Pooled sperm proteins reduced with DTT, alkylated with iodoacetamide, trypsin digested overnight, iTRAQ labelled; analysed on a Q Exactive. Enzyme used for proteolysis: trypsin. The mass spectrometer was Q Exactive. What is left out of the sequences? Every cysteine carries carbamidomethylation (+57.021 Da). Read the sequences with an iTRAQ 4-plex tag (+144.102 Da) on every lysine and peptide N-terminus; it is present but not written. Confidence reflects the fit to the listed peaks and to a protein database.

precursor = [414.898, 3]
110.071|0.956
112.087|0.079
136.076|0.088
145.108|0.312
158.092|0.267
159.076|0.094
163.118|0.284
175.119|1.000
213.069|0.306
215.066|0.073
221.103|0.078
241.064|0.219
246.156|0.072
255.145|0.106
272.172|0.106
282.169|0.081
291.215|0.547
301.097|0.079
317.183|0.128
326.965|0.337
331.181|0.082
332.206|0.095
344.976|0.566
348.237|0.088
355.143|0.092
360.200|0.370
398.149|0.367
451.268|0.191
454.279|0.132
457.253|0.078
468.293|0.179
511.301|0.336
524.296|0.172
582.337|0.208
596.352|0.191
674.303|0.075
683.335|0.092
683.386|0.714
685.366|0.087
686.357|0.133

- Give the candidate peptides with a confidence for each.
  1) HLEHAGYK (high, 99%)

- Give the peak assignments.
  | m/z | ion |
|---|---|
| 110.071 | immonium H |
| 136.076 | immonium Y |
| 145.108 | cleaved tag |
| 282.169 | b1 |
| 291.215 | y1 |
| 331.181 | b4²⁺ |
| 360.200 | y5²⁺ |
| 454.279 | y2 |
| 511.301 | y3 |
| 524.296 | b3 |
| 582.337 | y4 |